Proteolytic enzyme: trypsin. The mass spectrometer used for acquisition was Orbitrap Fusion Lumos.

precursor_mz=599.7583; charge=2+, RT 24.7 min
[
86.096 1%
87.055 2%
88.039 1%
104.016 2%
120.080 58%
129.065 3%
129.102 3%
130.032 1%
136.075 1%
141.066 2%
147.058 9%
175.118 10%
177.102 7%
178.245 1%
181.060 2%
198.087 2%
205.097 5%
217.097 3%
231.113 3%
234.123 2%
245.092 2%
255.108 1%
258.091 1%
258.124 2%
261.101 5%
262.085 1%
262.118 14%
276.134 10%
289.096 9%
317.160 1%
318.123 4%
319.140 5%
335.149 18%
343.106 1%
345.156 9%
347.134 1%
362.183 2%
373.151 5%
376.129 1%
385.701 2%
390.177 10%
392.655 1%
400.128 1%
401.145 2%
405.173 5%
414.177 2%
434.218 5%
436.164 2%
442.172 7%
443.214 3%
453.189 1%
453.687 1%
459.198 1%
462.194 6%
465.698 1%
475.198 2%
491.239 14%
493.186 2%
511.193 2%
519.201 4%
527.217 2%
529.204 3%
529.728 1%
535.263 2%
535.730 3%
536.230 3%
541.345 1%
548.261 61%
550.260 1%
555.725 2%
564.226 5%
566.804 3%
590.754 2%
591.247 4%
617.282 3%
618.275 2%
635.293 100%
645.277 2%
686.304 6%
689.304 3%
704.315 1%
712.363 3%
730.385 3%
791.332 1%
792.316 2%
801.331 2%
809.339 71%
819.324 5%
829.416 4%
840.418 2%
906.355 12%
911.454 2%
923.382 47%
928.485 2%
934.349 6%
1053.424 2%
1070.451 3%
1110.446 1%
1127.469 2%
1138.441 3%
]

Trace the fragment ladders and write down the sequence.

The neutral mass of the precursor (m/z 599.7583, 2+) is 1197.502 Da.

y series, read from the C-terminus, starting from water plus a proton (19.018):
y1 175.118: +156.100 = R
y2 335.149: +160.031 = C(+57.02)
y3 434.218: +99.069 = V
y4 491.239: +57.021 = G
y5 548.261: +57.022 = G
y6 635.293: +87.032 = S
y(n) 809.339: +174.046 = perhaps S + S
y(n) 923.382: +114.043 = N
y(n) 1070.451: +147.069 = F
y(n) 1127.469: +57.018 = G
Last y -> MH+ (whole peptide): 71.04 = A

b fragments, read from the N-terminus, starting with one proton (1.007):
b(n) 129.065: +128.058 = a gap consistent with Q, or A + G
b(n) 276.134: +147.069 = F
b(n) 390.177: +114.043 = N
b(n) 564.226: +174.049 = perhaps S + S

Result: AGFN<gap 174.049>SGGVC[+57.0215]R, incomplete where a mass is shown.

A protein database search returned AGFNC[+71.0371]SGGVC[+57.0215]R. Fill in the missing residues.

C[+71.0371] weighs 174.046, for the gap of 174.049.
The whole peptide comes to 1197.502 Da, against 1197.502 measured.

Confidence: 0.90
Peak identities: 635.293: y6 | 809.339: y7 | 548.261: y5 | 120.080: imm. F | 923.382: y8 | 335.149: y2 | 491.239: y4 | 262.118: FN internal | 906.355: y8-NH3 | 175.118: y1 | 276.134: b3 | 390.177: b4 | 289.096: NC[+71.0371] internal | 177.102: GF-CO internal | 462.194: y8²⁺ | 319.140: GFN internal | 405.173: y7²⁺ | 205.097: GF internal | 434.218: y3 | 373.151: b4-NH3 | 564.226: b5 | 261.101: NC[+71.0371]-CO internal | 318.123: y2-NH3 | 591.247: p-NH3²⁺ | 536.230: a5 | 129.065: b2 | 617.282: y6-H2O | 535.730: y9²⁺ | 1070.451: y9 | 234.123: FN-CO internal | 555.725: y10-NH3²⁺ | 436.164: FNC[+71.0371] internal | 590.754: p-H2O²⁺ | 527.217: y9-NH3²⁺ | 1053.424: y9-NH3 | 1127.469: y10 | 362.183: a4 | 792.316: y7-NH3 | 493.186: GFNC[+71.0371] internal | 258.124: b3-H2O | 87.055: imm. N | 376.129: NC[+71.0371]S internal | 453.687: y8-H2O²⁺ iso1 | 791.332: y7-H2O | 1110.446: y10-NH3 | 453.189: y8-H2O²⁺ | 262.085: C[+71.0371]S internal